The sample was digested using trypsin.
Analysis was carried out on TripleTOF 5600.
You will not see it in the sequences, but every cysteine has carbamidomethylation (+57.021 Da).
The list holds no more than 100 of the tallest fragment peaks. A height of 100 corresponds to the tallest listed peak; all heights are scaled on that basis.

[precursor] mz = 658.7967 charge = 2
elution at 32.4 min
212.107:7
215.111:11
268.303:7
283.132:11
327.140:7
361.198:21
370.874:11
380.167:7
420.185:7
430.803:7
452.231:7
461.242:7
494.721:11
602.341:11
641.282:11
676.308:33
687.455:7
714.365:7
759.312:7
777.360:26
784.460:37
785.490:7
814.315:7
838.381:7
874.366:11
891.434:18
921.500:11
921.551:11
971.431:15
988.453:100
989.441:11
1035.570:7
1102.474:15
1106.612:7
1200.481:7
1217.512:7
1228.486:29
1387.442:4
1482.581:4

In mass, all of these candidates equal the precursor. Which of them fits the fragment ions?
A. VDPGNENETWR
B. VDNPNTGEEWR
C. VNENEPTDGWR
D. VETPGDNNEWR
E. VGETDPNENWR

Choice B (VDNPNTGEEWR).

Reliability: 0.99
Assigned peaks: 361.198 -> y(2); 676.308 -> y(5); 777.360 -> y(6); 988.453 -> y(8); 494.721 -> y(8)++; 1102.474 -> y(9); 1217.512 -> y(10); 641.282 -> b(6); 874.366 -> y(7)-NH3; 971.431 -> y(8)-NH3; 1200.481 -> y(10)-NH3